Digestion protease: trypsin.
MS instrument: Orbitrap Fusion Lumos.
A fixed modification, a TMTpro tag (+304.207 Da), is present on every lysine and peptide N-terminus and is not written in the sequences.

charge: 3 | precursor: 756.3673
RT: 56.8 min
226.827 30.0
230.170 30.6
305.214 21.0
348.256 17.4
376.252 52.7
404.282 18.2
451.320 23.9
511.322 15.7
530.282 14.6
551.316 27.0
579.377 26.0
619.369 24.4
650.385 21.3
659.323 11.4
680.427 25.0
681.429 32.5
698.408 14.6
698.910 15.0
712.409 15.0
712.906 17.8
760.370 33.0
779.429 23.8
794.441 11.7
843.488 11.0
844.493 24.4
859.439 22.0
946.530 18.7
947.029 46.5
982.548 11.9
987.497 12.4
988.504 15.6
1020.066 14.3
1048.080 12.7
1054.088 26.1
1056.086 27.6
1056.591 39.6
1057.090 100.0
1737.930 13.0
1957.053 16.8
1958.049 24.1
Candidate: VM(ox)VEGEDEAQVTEFAHR
P(correct): 99%
Also possible: n/a
Mods: oxidation on M2
Chemical formula: C90[13C]7H152N24[15N]2O34S
Theoretical neutral mass: 2266.0861 Da
Error: -2.6 ppm
Intensity explained: 21%
Backbone bonds with an ion: 9 of 16
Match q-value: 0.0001
Precursor neutral mass: 2266.080 Da
Order not shown by the fragments: G5-A9, F14-R17
What each peak is:
- 305.21: tag ion
- 404.28: b1
- 530.28: y4
- 551.32: b2
- 650.39: b3
- 659.32: y5
- 760.37: y6
- 779.43: b4
- 859.44: y7
- 987.50: y8